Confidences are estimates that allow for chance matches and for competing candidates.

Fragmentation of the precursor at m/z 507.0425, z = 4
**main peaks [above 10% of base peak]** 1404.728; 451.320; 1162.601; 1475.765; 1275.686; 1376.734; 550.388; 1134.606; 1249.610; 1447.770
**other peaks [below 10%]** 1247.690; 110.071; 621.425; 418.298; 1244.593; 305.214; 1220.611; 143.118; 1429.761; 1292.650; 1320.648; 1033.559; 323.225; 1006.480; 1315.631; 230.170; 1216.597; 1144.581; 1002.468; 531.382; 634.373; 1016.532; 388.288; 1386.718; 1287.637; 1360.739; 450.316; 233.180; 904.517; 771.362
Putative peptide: [+304.2071]-ISENREEIEAVK[+304.2071] (99%)
Modified residues: a TMTpro tag on the N-terminus and a TMTpro tag on K12
Error: +0.5 ppm
Matched intensity: 82%
Bonds covered: 9 of 11
Residues whose order the peaks leave open: S2-E3, N4-R5
Peak identities: 451.32 y_1 +K[+304.2071], 550.39 y_2 +V, 621.43 y_3 +A, 418.30 b_1 +[+304.2071]-I, 634.37 b_3 +SE, 904.52 b_5 +NR, 1033.56 b_6 +E, 1162.60 b_7 +E, 1275.69 b_8 +I, 1404.73 b_9 +E, 1475.77 b_10 +A, 1016.53 b_6-NH3, 1144.58 b_7-H2O, 1386.72 b_9-H2O, 1134.61 a_7, 1247.69 a_8, 1376.73 a_9, 1447.77 a_10, 305.21 whole tag

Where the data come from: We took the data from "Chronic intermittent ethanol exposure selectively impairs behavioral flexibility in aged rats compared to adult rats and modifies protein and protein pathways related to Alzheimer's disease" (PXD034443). Material from Rattus norvegicus was analysed. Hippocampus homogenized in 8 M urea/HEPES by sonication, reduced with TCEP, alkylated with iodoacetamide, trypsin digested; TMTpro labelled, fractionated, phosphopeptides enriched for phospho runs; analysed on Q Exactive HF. Conditions of this sample: material: hippocampus; time: young adult (8 weeks old at start); tmt mix: ethanol gavage and water gavage rats; fraction: 18. The peptides come from proteins digested with trypsin. For these measurements the instrument was Q Exactive HF.